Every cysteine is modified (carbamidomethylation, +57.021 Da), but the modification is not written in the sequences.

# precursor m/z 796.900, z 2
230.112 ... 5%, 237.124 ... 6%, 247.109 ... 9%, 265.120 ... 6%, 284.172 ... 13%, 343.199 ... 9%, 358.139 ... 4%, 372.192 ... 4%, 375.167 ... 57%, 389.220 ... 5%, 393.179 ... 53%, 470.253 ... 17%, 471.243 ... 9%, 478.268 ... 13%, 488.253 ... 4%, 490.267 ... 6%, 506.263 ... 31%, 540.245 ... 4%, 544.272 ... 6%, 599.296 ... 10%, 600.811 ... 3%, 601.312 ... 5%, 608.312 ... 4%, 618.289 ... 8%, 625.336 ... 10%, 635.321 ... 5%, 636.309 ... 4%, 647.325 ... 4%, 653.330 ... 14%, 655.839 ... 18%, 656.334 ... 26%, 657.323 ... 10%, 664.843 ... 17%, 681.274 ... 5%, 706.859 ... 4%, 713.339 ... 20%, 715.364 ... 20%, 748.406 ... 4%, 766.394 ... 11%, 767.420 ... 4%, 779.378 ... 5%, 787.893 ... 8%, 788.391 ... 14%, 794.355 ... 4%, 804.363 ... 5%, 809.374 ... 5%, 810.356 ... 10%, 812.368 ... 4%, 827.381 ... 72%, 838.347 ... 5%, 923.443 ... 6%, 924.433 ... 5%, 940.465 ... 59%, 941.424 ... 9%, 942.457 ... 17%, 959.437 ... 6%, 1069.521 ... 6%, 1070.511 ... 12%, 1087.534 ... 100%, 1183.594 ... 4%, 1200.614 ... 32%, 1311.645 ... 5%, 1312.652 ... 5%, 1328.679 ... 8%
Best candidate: YTQIFINNEWHK (prob. 0.50); or YTQLFINNEWHK (prob. 0.50)
Assigned peaks under the best match:
internal TQ 230.112
a2 237.124
b2-H2O 247.109
b2 265.120
y2 284.172
internal TQI 343.199
internal NNE 358.139
b3-H2O 375.167
internal QIF 389.220
b3 393.179
y3 470.253
a4 478.268
b4-H2O 488.253
internal TQIF 490.267
b4 506.263
y8 2+ 544.272
y4 599.296
y9 2+ 600.811
y9 2+ isotope 601.312
a5 625.336
b5-H2O 635.321
b5-NH3 636.309
b5 653.330
y10-H2O 2+ 655.839
y10-NH3 2+ 656.334
y10 2+ 664.843
y11-NH3 2+ 706.859
y5 713.339
y11 2+ 715.364
b6-H2O 748.406
precursor-H2O 2+ 787.893
precursor-NH3 2+ 788.391
y6-H2O 809.374
y6-NH3 810.356
y6 827.381
y7-NH3 923.443
y7 940.465
y8-H2O 1069.521
y8-NH3 1070.511
y8 1087.534
y9-NH3 1183.594
y9 1200.614
y10-NH3 1311.645
y10-NH3 isotope 1312.652
y10 1328.679

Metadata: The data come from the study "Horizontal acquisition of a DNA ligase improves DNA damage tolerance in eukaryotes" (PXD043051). The biological source of the sample is Adineta vaga. Experimental condition: material: whole animal soluble protein extract. Proteolysis: trypsin. What were the spectra measured on? timsTOF Pro.